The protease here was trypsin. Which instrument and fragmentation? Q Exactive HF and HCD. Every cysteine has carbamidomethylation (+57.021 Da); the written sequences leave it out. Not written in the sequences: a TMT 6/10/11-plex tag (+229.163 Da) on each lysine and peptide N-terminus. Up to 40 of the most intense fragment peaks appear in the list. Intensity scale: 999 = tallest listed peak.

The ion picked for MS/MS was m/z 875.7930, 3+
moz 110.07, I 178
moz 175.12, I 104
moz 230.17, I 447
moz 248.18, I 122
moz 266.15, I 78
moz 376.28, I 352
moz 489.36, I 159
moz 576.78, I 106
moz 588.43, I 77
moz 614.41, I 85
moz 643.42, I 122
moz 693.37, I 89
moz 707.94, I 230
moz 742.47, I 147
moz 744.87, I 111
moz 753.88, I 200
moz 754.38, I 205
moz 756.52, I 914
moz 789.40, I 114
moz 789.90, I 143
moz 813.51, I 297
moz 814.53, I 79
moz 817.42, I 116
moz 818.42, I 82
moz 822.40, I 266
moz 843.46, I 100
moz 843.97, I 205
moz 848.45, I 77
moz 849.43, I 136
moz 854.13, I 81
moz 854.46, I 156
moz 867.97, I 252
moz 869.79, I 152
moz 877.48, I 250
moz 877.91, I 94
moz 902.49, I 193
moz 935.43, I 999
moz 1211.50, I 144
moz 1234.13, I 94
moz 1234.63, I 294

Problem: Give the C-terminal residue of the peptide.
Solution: K, lysine.

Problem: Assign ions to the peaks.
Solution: 376.28 [y1], 489.36 [y2], 588.43 [y3], 756.52 [y5], 643.42 [y8++], 707.94 [y9++], 902.49 [y12++], 822.40 [b5], 1211.50 [b8], 935.43 [b12++], 869.79 [prec-H2O+++], 230.17 [tag ion]

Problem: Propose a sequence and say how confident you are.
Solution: GFSWDNCDEGKDPAVIK [99%]